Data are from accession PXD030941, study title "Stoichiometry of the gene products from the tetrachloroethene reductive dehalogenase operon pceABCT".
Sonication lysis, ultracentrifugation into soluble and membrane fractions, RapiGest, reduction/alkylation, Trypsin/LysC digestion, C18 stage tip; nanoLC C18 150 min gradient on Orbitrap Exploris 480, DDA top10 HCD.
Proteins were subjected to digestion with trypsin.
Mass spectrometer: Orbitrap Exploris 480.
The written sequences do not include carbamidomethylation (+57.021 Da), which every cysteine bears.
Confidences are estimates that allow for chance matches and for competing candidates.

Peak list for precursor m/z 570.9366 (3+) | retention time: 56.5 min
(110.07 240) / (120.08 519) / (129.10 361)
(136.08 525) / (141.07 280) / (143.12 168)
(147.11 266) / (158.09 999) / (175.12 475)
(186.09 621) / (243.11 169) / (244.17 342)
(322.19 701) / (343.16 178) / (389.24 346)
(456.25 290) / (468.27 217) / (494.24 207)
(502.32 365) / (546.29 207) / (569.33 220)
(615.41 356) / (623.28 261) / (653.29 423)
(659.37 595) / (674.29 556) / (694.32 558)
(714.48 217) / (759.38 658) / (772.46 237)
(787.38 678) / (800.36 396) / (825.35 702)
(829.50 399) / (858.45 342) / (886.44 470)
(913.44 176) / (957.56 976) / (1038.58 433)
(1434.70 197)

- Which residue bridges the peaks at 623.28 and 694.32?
  They sit 71.04 apart, and that matches alanine (A) (residue mass 71.04).

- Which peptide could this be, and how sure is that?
  LRDECLVMAEGDFR (almost certain)

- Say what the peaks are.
  120.08 imm F | 158.09 y(1)-NH3+ | 175.12 y(1)+ | 322.19 y(2)+ | 494.24 y(4)+ | 623.28 y(5)+ | 674.29 b(5)+ | 694.32 y(6)+ | 759.38 a(6)+ | 787.38 b(6)+ | 825.35 y(7)+ | 858.45 a(7)+ | 886.44 b(7)+
Probable second peptide in the scan: NAGADVIILEK (2+, m/z 571.82): 147.11 y(1)+ | 186.09 b(2)+ | 243.11 b(3)+ | 389.24 y(3)+ | 502.32 y(4)+ | 615.41 y(5)+ | 714.48 y(6)+ | 829.50 y(7)+ | 957.56 y(9)+